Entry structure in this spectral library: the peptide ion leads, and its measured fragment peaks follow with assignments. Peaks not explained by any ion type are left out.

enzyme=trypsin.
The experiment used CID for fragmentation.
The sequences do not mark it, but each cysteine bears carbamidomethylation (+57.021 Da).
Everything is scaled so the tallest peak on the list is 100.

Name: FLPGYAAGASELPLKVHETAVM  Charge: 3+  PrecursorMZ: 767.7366
{70.0644, 20} <immonium P>
{72.0797, 12} <immonium V>
{86.0958, 49} <immonium L/I>
{104.0540, 4} <immonium M>
{120.0806, 43} <immonium F>
{150.0590, 10} <y1+>
{233.1643, 100} <a2+>
{249.1302, 14} <y2+>
{261.1590, 31} <b2+>
{320.1603, 6} <y3+>
{421.2039, 5} <y4+>
{494.2710, 4} <int(KVHE)>
{550.2441, 5} <y5+>
{631.3294, 9} <b6-H2O+>
{681.0151, 98} <y20+++>
{687.3115, 5} <y6+>
{791.4124, 6} <y15++>
{897.4644, 7} <y8-NH3+>
{917.4347, 10} <b10-H2O+>
{943.9711, 7} <y18++>
{972.4919, 6} <y19++>
{1021.0208, 30} <y20++>
{1124.6018, 8} <y10+>
Match confidence: very high